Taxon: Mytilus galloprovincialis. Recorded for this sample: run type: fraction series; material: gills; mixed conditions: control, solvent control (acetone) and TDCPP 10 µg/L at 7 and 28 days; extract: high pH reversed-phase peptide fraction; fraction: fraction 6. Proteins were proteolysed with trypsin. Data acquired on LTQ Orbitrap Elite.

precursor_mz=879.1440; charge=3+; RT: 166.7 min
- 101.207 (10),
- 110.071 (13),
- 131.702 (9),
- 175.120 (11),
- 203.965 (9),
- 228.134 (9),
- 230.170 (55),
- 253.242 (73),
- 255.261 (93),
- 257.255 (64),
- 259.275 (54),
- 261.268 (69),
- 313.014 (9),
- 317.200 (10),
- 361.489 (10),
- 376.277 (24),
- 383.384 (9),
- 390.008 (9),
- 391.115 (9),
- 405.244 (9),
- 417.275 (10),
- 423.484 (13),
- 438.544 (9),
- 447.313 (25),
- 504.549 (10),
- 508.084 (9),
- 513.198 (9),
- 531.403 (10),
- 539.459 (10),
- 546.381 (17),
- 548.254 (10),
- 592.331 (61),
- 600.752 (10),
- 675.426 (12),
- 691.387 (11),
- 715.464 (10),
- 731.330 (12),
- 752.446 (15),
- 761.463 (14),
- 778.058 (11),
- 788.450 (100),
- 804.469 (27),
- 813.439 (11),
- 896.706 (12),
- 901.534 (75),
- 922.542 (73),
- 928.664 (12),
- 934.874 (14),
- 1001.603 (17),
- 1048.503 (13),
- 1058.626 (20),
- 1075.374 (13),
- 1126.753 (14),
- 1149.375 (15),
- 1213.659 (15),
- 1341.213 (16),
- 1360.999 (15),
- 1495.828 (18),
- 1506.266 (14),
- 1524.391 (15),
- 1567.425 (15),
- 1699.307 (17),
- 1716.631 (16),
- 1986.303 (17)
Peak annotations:
y1 +K[TMT6plex] 376.277
y2 +A 447.313
y3 +V 546.381
y4 +E 675.426
y5 +E 804.469
b1 +[TMT6plex]-S 317.200
b4 +FAG 592.331
b6 +PV 788.450
b7 +L 901.534
tag ion 230.170
Candidate: [TMT6plex]-SFAGPVLVGSSQGGMNIEEVAK[TMT6plex]
P(correct): 90%
Other possibilities: none found
Mods: a TMT 6/10/11-plex tag on the N-terminus and a TMT 6/10/11-plex tag on K22
Molecular formula: C110[13C]8H193N27[15N]2O36S
Theoretical neutral mass: 2634.4093 Da
Mass error: +0.3 ppm
Explained intensity: 29%
Cleavages seen: 9 of 21
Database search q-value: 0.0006
Protein's organism: Mytilus galloprovincialis
Measured neutral mass: 2634.410 Da